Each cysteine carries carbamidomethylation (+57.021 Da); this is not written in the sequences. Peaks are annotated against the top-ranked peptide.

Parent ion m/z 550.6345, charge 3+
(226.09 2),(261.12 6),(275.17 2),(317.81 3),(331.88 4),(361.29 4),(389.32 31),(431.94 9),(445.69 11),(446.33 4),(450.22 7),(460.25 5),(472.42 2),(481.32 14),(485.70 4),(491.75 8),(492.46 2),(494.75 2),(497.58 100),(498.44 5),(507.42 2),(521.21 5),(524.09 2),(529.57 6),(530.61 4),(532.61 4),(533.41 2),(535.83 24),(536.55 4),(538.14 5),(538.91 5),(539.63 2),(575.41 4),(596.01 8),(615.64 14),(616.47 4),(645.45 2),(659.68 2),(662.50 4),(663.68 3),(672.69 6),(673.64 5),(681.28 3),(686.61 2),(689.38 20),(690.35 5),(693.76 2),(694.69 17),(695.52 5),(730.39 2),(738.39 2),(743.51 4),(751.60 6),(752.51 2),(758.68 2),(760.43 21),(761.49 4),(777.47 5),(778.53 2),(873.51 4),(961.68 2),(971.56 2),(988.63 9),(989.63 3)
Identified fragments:
  361.29 y2
  460.25 y3
  575.41 y4
  689.38 y5
  760.43 y6
  873.51 y7
  988.63 y8
  450.22 b3
  275.17 b4 2+
  662.50 b5
  777.47 b6
  389.32 b6 2+
  445.69 b7 2+
  481.32 b8 2+
  596.01 b10 2+
  690.35 y5 M+1
  761.49 y6 M+1
  778.53 b6 M+1
  989.63 y8 M+1
Ranked matches: {"[Carbamyl]-LRHVIDIANDVWR": "80%"}
Measured neutral mass: 1648.882 Da

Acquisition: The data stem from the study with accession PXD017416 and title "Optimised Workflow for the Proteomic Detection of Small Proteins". Sampled organism(s): Bacillus subtilis subsp. subtilis str. 168. Sample details: strain: 168 trp+; material: cells; extract: Lys-C digest; method: LTQ Orbitrap Elite, CID. Precursors were fragmented using CID. Fragment tolerance: 0.5 m/z.